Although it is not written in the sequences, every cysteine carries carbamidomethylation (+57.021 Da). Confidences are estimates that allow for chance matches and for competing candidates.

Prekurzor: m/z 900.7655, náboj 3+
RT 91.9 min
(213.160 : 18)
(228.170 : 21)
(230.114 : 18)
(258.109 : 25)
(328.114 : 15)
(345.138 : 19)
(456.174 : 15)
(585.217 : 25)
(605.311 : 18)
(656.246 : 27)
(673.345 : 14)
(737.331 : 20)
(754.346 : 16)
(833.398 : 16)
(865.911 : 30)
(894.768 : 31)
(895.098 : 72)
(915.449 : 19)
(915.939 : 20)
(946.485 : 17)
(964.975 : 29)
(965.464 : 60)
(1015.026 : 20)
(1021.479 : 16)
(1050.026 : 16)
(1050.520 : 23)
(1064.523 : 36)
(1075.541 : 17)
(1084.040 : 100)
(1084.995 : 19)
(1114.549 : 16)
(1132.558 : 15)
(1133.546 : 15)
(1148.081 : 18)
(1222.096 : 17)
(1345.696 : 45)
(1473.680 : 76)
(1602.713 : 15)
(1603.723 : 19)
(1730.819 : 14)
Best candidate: QESQEAVVVKEPDEGELEEEWLK (0.99)
Mods: none
Formula: C117H182N28O45
Monoisotopic mass: 2699.2814 Da
Intensity explained: 64%
Cleavages seen: 13 of 22
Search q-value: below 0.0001
Measured neutral mass: 2699.275 Da
Residues whose order the peaks leave open: Q1-E2, A6-V7, P12-E14, E18-K23
Identified fragments:
y6 833.40
y7 946.49
y8 1075.54
y9 1132.56
y12 1473.68
y12++ 737.33
y13 1602.71
y14 1730.82
y14++ 865.91
y15++ 915.45
y16++ 964.98
y18++ 1050.03
y19++ 1114.55
y21++ 1222.10
b2 258.11
b3 345.14
b3-NH3 328.11
b4-NH3 456.17
b5-NH3 585.22
b6-NH3 656.25
b7-H2O 754.35
b11-H2O++ 605.31
a2 230.11
prec-H2O+++ 894.77
prec-NH3+++ 895.10
internal VK 228.17
y18++ isotope 1050.52
y13 isotope 1603.72

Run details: organism=Cricetulus griseus. The proteins underwent trypsin digestion. MS instrument: Orbitrap Eclipse | fragmentation: HCD.